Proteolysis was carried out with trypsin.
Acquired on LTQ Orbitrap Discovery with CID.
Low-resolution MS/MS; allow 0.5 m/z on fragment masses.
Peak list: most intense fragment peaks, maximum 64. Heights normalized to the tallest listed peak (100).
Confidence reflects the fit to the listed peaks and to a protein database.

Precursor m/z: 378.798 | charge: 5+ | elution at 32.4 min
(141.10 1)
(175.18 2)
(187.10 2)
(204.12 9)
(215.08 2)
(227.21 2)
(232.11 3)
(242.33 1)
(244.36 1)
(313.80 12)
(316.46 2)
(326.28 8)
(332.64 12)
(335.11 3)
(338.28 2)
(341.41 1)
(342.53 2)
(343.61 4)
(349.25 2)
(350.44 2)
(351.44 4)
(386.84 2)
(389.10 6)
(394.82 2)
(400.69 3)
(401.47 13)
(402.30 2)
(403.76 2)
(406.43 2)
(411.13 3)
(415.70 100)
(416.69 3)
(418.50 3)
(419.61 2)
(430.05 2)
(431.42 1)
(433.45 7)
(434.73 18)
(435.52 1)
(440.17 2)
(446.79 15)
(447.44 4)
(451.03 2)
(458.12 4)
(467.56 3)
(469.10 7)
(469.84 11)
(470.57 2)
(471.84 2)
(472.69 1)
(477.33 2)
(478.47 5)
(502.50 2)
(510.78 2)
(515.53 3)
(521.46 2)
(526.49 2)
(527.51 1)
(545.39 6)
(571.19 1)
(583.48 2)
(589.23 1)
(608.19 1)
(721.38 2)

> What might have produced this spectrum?
C(cam)APEMHLIHAGKGEAIR (99%)

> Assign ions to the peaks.
- 434.73: y12^3
- 401.47: y8^2
- 313.80: y9^3
- 469.84: y9^2
- 204.12: a2
- 458.12: b4
- 232.11: b2
- 440.17: b4-H2O
- 526.49: y10^2